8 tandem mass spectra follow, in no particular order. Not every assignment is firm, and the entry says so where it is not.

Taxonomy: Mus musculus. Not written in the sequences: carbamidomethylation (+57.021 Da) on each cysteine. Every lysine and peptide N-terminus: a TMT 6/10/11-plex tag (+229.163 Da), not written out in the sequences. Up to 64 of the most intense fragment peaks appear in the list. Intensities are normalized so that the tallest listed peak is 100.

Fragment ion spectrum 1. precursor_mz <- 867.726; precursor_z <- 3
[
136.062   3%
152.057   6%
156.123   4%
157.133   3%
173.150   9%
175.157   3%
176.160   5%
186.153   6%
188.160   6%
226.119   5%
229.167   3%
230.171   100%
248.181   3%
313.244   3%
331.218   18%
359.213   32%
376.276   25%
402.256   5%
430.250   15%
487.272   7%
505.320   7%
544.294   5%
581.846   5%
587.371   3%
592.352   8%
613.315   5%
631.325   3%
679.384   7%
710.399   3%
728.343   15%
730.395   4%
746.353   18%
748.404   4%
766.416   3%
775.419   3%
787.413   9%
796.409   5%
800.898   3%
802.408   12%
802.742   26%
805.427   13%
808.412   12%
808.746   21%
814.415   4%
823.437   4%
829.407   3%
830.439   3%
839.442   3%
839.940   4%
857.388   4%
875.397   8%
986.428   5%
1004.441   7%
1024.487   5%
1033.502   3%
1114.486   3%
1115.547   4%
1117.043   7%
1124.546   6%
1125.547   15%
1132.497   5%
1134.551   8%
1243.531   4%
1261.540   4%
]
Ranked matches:
1) EAGGS(ph)DEEQEKGS(ph)SSEK: 0.90
2) EAGGS(ph)DEEQEKGSS(ph)SEK: 0.05
Too few site-determining ions to place the modification firmly.
Formula: C91[13C]12H170N23[15N]3O47P2
Theoretical neutral mass: 2600.1501 Da
Protein match: RNA polymerase II-associated factor 1 homolog (Paf1, Q8K2T8)
Peak labels (best match):
[
136.062   3% = unknown
152.057   6% = unknown
156.123   4% = unknown
157.133   3% = unknown
173.150   9% = unknown
175.157   3% = unknown
176.160   5% = unknown
186.153   6% = unknown
188.160   6% = unknown
226.119   5% = unknown
229.167   3% = unknown
230.171   100% = whole tag
248.181   3% = unknown
313.244   3% = unknown
331.218   18% = a1
359.213   32% = b1
376.276   25% = y1
402.256   5% = a2
430.250   15% = b2
487.272   7% = b3
505.320   7% = y2
544.294   5% = b4
581.846   5% = y7-98^2
587.371   3% = unknown
592.352   8% = y3
613.315   5% = b5-98
631.325   3% = unknown
679.384   7% = y4
710.399   3% = y9-98^2
728.343   15% = b6-98
730.395   4% = unknown
746.353   18% = unknown
748.404   4% = y5-98
766.416   3% = unknown
775.419   3% = unknown
787.413   9% = unknown
796.409   5% = unknown
800.898   3% = b11-98^2
802.408   12% = unknown
802.742   26% = unknown
805.427   13% = y6-98
808.412   12% = unknown
808.746   21% = unknown
814.415   4% = unknown
823.437   4% = unknown
829.407   3% = b12-98^2
830.439   3% = unknown
839.442   3% = y11-98^2
839.940   4% = y11-98^2 M+1
857.388   4% = b7-98
875.397   8% = unknown
986.428   5% = b8-98
1004.441   7% = unknown
1024.487   5% = unknown
1033.502   3% = unknown
1114.486   3% = b9-98
1115.547   4% = unknown
1117.043   7% = unknown
1124.546   6% = unknown
1125.547   15% = unknown
1132.497   5% = unknown
1134.551   8% = unknown
1243.531   4% = b10-98
1261.540   4% = unknown
]

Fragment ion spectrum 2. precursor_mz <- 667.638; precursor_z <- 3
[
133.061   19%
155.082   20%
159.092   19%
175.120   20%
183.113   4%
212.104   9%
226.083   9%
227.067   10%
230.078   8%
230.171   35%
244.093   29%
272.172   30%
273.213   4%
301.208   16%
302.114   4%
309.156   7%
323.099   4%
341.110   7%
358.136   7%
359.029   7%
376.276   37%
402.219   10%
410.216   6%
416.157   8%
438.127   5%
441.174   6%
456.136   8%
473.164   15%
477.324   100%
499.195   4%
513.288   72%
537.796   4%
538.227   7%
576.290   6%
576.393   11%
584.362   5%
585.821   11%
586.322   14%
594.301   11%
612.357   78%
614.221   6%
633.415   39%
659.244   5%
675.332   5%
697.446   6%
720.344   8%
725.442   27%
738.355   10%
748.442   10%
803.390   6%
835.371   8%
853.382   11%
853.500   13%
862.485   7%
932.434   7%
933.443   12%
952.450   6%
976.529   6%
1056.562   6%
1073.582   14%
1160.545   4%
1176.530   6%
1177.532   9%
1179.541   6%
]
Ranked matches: unidentified

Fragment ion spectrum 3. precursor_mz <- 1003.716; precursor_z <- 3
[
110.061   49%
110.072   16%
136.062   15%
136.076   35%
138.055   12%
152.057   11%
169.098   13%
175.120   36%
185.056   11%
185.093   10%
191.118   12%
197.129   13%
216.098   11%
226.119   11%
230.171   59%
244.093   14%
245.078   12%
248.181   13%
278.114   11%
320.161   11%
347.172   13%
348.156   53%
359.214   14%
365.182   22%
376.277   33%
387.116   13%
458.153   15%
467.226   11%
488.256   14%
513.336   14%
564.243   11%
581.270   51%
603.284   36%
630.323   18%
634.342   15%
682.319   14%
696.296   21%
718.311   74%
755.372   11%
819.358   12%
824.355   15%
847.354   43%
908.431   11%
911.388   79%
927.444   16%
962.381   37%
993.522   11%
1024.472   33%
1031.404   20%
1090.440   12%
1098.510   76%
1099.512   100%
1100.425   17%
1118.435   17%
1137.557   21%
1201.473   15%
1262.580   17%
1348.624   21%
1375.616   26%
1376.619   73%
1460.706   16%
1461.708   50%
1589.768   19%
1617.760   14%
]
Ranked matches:
1) EEDDEDSSTAS(ph)DS(ph)DLLSQDNYER: 0.20
2) EEDDEDS(ph)STASDS(ph)DLLSQDNYER: 0.15
3) EEDDEDSS(ph)TASDS(ph)DLLSQDNYER: 0.15
4) EEDDEDS(ph)STAS(ph)DSDLLSQDNYER: 0.10
Too few site-determining ions to place the modification firmly.
Peak labels (best match):
[
110.061   49% = unknown
110.072   16% = unknown
136.062   15% = unknown
136.076   35% = imm. Y
138.055   12% = unknown
152.057   11% = unknown
169.098   13% = unknown
175.120   36% = y1
185.056   11% = unknown
185.093   10% = unknown
191.118   12% = unknown
197.129   13% = unknown
216.098   11% = unknown
226.119   11% = unknown
230.171   59% = whole tag
244.093   14% = unknown
245.078   12% = unknown
248.181   13% = unknown
278.114   11% = unknown
320.161   11% = unknown
347.172   13% = unknown
348.156   53% = unknown
359.214   14% = b1
365.182   22% = unknown
376.277   33% = unknown
387.116   13% = unknown
458.153   15% = unknown
467.226   11% = y3
488.256   14% = b2
513.336   14% = unknown
564.243   11% = y4-17
581.270   51% = y4
603.284   36% = b3
630.323   18% = unknown
634.342   15% = unknown
682.319   14% = unknown
696.296   21% = y5
718.311   74% = b4
755.372   11% = unknown
819.358   12% = a5
824.355   15% = y6
847.354   43% = b5
908.431   11% = unknown
911.388   79% = y7
927.444   16% = unknown
962.381   37% = b6
993.522   11% = unknown
1024.472   33% = y8
1031.404   20% = b7-18
1090.440   12% = unknown
1098.510   76% = unknown
1099.512   100% = unknown
1100.425   17% = unknown
1118.435   17% = b8-18
1137.557   21% = y9
1201.473   15% = unknown
1262.580   17% = unknown
1348.624   21% = unknown
1375.616   26% = unknown
1376.619   73% = unknown
1460.706   16% = unknown
1461.708   50% = unknown
1589.768   19% = unknown
1617.760   14% = unknown
]

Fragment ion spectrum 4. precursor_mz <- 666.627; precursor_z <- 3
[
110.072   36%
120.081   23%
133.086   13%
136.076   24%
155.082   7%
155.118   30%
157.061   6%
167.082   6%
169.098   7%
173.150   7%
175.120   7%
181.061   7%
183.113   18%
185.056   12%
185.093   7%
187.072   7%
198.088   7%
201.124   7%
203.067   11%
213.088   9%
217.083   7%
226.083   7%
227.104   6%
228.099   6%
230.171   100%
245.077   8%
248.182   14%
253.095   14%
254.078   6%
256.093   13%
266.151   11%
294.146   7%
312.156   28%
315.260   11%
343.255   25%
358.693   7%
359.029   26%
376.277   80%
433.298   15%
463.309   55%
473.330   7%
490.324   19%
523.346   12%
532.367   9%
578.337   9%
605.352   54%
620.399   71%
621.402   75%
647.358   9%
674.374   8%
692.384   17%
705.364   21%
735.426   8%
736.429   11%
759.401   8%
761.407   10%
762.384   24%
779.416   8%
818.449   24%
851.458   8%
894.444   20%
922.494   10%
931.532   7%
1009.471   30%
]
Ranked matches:
1) LFDSSDDEDS(ph)DSK: 0.99
Formula: C74[13C]8H127N16[15N]2O37P
Theoretical neutral mass: 1996.8556 Da
Protein match: Nucleolar protein 8 (Nol8, Q3UHX0)
Peak labels:
[
110.072   36% = unknown
120.081   23% = imm. F
133.086   13% = unknown
136.076   24% = unknown
155.082   7% = unknown
155.118   30% = unknown
157.061   6% = unknown
167.082   6% = unknown
169.098   7% = unknown
173.150   7% = unknown
175.120   7% = unknown
181.061   7% = unknown
183.113   18% = unknown
185.056   12% = unknown
185.093   7% = unknown
187.072   7% = unknown
198.088   7% = unknown
201.124   7% = unknown
203.067   11% = unknown
213.088   9% = unknown
217.083   7% = unknown
226.083   7% = unknown
227.104   6% = unknown
228.099   6% = unknown
230.171   100% = whole tag
245.077   8% = unknown
248.182   14% = unknown
253.095   14% = unknown
254.078   6% = unknown
256.093   13% = unknown
266.151   11% = unknown
294.146   7% = unknown
312.156   28% = unknown
315.260   11% = a1
343.255   25% = b1
358.693   7% = unknown
359.029   26% = unknown
376.277   80% = y1
433.298   15% = unknown
463.309   55% = y2
473.330   7% = unknown
490.324   19% = b2
523.346   12% = unknown
532.367   9% = unknown
578.337   9% = y3
605.352   54% = b3
620.399   71% = unknown
621.402   75% = unknown
647.358   9% = y4-98
674.374   8% = b4-18
692.384   17% = b4
705.364   21% = unknown
735.426   8% = unknown
736.429   11% = unknown
759.401   8% = unknown
761.407   10% = b5-18
762.384   24% = y5-98
779.416   8% = b5
818.449   24% = unknown
851.458   8% = unknown
894.444   20% = b6
922.494   10% = unknown
931.532   7% = unknown
1009.471   30% = b7
]

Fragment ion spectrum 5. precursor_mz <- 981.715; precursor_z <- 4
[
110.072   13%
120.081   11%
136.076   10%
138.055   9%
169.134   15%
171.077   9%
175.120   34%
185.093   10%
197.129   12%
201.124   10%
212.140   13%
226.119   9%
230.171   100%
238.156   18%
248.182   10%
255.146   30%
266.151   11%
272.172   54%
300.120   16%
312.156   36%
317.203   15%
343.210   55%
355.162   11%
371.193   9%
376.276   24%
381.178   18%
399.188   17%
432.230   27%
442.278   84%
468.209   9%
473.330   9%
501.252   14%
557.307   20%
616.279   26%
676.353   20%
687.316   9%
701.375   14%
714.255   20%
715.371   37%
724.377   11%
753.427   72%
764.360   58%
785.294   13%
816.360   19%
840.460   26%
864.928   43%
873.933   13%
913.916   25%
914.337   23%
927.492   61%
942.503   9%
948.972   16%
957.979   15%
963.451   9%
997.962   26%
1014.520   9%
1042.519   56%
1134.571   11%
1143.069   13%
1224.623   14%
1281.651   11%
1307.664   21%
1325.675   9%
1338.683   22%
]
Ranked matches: unidentified

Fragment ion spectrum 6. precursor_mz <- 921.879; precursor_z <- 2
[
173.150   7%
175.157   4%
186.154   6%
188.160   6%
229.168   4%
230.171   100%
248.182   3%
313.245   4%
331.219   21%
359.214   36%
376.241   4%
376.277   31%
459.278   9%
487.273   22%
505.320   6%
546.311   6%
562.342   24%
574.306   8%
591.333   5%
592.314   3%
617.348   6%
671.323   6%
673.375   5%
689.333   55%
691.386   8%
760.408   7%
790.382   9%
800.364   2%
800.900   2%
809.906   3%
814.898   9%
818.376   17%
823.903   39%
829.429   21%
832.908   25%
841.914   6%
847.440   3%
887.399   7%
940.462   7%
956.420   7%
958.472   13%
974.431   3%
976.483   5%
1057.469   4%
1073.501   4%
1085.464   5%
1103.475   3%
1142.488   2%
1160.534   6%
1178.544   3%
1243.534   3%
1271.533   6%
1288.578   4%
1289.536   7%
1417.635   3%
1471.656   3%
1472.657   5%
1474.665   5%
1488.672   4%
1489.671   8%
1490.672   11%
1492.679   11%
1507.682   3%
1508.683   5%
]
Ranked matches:
1) EQSDES(ph)S(ph)EGEK: 0.98
Formula: C62[13C]8H115N15[15N]2O36P2
Theoretical neutral mass: 1841.7375 Da
Protein match: Transcriptional regulator ATRX (Atrx, Q61687)
Peak labels:
[
173.150   7% = unknown
175.157   4% = unknown
186.154   6% = unknown
188.160   6% = unknown
229.168   4% = unknown
230.171   100% = whole tag
248.182   3% = unknown
313.245   4% = unknown
331.219   21% = a1
359.214   36% = b1
376.241   4% = unknown
376.277   31% = y1
459.278   9% = a2
487.273   22% = b2
505.320   6% = y2
546.311   6% = a3
562.342   24% = y3
574.306   8% = b3
591.333   5% = unknown
592.314   3% = unknown
617.348   6% = unknown
671.323   6% = b4-18
673.375   5% = y4-18
689.333   55% = b4
691.386   8% = y4
760.408   7% = y5-98
790.382   9% = a5
800.364   2% = b5-18
800.900   2% = unknown
809.906   3% = unknown
814.898   9% = unknown
818.376   17% = b5
823.903   39% = unknown
829.429   21% = unknown
832.908   25% = unknown
841.914   6% = unknown
847.440   3% = unknown
887.399   7% = b6-98
940.462   7% = unknown
956.420   7% = unknown
958.472   13% = unknown
974.431   3% = unknown
976.483   5% = unknown
1057.469   4% = unknown
1073.501   4% = unknown
1085.464   5% = unknown
1103.475   3% = unknown
1142.488   2% = unknown
1160.534   6% = unknown
1178.544   3% = unknown
1243.534   3% = unknown
1271.533   6% = unknown
1288.578   4% = unknown
1289.536   7% = unknown
1417.635   3% = unknown
1471.656   3% = unknown
1472.657   5% = unknown
1474.665   5% = unknown
1488.672   4% = unknown
1489.671   8% = unknown
1490.672   11% = unknown
1492.679   11% = unknown
1507.682   3% = unknown
1508.683   5% = unknown
]

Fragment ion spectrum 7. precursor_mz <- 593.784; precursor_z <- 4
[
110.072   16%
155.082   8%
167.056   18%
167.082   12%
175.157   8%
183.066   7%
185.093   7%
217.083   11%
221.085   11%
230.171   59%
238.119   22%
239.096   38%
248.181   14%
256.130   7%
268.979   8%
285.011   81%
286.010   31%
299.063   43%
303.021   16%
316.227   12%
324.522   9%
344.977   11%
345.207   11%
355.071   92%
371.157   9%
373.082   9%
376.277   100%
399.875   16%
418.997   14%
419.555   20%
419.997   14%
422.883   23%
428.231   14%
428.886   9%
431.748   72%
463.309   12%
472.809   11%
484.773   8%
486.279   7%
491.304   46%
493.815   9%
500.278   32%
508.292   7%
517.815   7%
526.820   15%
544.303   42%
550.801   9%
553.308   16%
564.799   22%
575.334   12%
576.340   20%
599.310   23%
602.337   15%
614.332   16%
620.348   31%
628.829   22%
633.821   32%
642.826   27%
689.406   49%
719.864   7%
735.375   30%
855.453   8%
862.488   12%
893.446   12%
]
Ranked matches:
1) KCDHES(ph)SPGTDEDK: 0.65
2) KCDHESS(ph)PGTDEDK: 0.35
Too few site-determining ions to place the modification firmly.
Protein match: Peptidyl-prolyl cis-trans isomerase G (Ppig, A2AR02)
Peak labels (best match):
[
110.072   16% = imm. H
155.082   8% = unknown
167.056   18% = unknown
167.082   12% = unknown
175.157   8% = unknown
183.066   7% = unknown
185.093   7% = unknown
217.083   11% = unknown
221.085   11% = unknown
230.171   59% = whole tag
238.119   22% = int. PGT-18
239.096   38% = unknown
248.181   14% = unknown
256.130   7% = int. PGT
268.979   8% = unknown
285.011   81% = unknown
286.010   31% = unknown
299.063   43% = unknown
303.021   16% = unknown
316.227   12% = unknown
324.522   9% = unknown
344.977   11% = unknown
345.207   11% = unknown
355.071   92% = unknown
371.157   9% = int. PGTD
373.082   9% = unknown
376.277   100% = y1
399.875   16% = unknown
418.997   14% = unknown
419.555   20% = unknown
419.997   14% = unknown
422.883   23% = unknown
428.231   14% = unknown
428.886   9% = unknown
431.748   72% = b3^2
463.309   12% = unknown
472.809   11% = unknown
484.773   8% = unknown
486.279   7% = unknown
491.304   46% = y2
493.815   9% = unknown
500.278   32% = b4^2
508.292   7% = unknown
517.815   7% = unknown
526.820   15% = unknown
544.303   42% = unknown
550.801   9% = unknown
553.308   16% = unknown
564.799   22% = b5^2
575.334   12% = unknown
576.340   20% = unknown
599.310   23% = b6-98^2
602.337   15% = y3-18
614.332   16% = unknown
620.348   31% = y3
628.829   22% = unknown
633.821   32% = unknown
642.826   27% = b7-98^2
689.406   49% = unknown
719.864   7% = b9-98^2
735.375   30% = y4
855.453   8% = unknown
862.488   12% = b3
893.446   12% = y6
]

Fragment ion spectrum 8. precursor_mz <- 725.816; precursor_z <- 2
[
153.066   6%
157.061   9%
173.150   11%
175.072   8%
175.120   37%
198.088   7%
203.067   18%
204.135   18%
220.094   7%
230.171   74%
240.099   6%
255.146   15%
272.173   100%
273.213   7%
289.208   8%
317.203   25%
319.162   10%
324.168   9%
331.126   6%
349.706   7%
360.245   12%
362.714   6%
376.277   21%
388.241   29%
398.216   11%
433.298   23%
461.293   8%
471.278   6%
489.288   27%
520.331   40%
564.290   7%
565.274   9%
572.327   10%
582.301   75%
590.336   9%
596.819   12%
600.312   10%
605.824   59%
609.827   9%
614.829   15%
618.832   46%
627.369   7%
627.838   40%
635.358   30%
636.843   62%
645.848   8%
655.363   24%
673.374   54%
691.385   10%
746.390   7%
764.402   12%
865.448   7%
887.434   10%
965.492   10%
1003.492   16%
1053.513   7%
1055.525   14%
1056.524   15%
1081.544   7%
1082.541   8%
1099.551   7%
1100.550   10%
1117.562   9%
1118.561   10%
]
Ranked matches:
1) SATTT(ph)PSGS(ph)PR: 0.85
Formula: C50[13C]4H94N15[15N]O26P2
Theoretical neutral mass: 1449.6105 Da
Protein match: AP2-associated protein kinase 1 (Aak1, Q3UHJ0)
Peak labels:
[
153.066   6% = unknown
157.061   9% = unknown
173.150   11% = unknown
175.072   8% = unknown
175.120   37% = y1
198.088   7% = unknown
203.067   18% = unknown
204.135   18% = unknown
220.094   7% = unknown
230.171   74% = whole tag
240.099   6% = unknown
255.146   15% = y2-17
272.173   100% = y2
273.213   7% = unknown
289.208   8% = a1
317.203   25% = b1
319.162   10% = unknown
324.168   9% = unknown
331.126   6% = unknown
349.706   7% = unknown
360.245   12% = a2
362.714   6% = unknown
376.277   21% = unknown
388.241   29% = b2
398.216   11% = y4-98
433.298   23% = unknown
461.293   8% = a3
471.278   6% = b3-18
489.288   27% = b3
520.331   40% = unknown
564.290   7% = unknown
565.274   9% = unknown
572.327   10% = b4-18
582.301   75% = y6-98
590.336   9% = b4
596.819   12% = unknown
600.312   10% = unknown
605.824   59% = unknown
609.827   9% = unknown
614.829   15% = unknown
618.832   46% = unknown
627.369   7% = unknown
627.838   40% = unknown
635.358   30% = unknown
636.843   62% = unknown
645.848   8% = unknown
655.363   24% = unknown
673.374   54% = b5-98
691.385   10% = unknown
746.390   7% = unknown
764.402   12% = unknown
865.448   7% = unknown
887.434   10% = unknown
965.492   10% = unknown
1003.492   16% = unknown
1053.513   7% = unknown
1055.525   14% = unknown
1056.524   15% = unknown
1081.544   7% = unknown
1082.541   8% = unknown
1099.551   7% = unknown
1100.550   10% = unknown
1117.562   9% = unknown
1118.561   10% = unknown
]